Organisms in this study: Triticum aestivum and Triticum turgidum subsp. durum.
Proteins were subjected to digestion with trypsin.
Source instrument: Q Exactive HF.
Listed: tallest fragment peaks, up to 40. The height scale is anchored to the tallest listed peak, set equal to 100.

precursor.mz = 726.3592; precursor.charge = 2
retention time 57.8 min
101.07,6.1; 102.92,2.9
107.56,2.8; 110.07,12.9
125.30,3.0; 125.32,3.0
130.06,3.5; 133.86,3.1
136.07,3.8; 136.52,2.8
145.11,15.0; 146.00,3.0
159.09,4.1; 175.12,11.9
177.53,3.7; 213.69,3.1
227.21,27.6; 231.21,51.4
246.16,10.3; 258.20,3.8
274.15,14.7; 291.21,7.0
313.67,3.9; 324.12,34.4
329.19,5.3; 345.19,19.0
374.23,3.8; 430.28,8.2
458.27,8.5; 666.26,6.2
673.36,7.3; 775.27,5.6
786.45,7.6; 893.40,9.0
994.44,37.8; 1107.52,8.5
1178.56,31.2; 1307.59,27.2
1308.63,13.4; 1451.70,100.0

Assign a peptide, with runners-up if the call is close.
(itraq4)-EAITNIINDC(mmts)R
Estimated confidence: 99%

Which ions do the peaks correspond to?
whole tag = 145.11; y1 = 175.12; a1 = 246.16; b1 = 274.15; y2 = 324.12; b2 = 345.19; a3 = 430.28; b3 = 458.27; y5 = 666.26; b5 = 673.36; b6 = 786.45; y7 = 893.40; y8 = 994.44; y9 = 1107.52; y10 = 1178.56; precursor = 1451.70

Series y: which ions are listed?
y1, y2, y5, y7, y8, y9 and y10.

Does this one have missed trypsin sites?
Missed sites: 0.